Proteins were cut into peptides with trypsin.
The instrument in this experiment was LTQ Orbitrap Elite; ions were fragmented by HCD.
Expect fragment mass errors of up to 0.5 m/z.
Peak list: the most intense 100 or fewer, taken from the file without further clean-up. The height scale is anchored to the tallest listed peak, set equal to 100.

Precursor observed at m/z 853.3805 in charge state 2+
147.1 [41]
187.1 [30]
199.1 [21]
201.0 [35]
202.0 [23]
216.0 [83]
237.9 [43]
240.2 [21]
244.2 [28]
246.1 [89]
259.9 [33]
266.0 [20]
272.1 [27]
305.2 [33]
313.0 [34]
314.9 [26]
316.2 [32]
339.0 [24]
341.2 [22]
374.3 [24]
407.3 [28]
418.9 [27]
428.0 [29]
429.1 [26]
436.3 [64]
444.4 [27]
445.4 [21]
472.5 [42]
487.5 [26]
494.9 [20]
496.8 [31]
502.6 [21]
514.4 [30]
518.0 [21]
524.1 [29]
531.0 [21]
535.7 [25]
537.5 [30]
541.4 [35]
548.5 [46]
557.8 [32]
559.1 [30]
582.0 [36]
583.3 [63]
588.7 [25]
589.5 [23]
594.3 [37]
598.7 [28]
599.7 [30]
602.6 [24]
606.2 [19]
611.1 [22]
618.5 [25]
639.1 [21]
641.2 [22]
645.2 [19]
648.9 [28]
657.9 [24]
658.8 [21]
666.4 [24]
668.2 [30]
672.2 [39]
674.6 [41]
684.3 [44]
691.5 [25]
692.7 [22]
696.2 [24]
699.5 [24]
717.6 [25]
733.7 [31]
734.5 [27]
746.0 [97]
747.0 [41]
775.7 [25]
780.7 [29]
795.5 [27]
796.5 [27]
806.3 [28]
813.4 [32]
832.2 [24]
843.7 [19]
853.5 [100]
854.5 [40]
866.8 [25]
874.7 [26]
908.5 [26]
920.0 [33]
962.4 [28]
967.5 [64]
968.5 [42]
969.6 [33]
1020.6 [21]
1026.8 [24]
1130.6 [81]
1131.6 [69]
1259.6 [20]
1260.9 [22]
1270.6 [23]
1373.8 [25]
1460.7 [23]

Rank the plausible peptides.
1. MNSNEYGDVLFMSAK | 99%

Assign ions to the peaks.
y1	147.1
y3	305.2
y4	436.3
y5	583.3
y7	795.5
y9	967.5
y10	1130.6
y11	1259.6
y12	1373.8
y13	1460.7
b2	246.1
b11	1270.6
y9+i	968.5
y10+i	1131.6

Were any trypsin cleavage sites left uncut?
No missed cleavages.

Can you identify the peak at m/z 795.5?
Peak at m/z 795.5, assigned y7: the last 7 residues (VLFMSAK), charge 1+.

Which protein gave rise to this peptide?
Extracellular solute-binding protein family 1 (Ccel_2997, B8I8V9, Ruminiclostridium cellulolyticum), residues 106 to 120.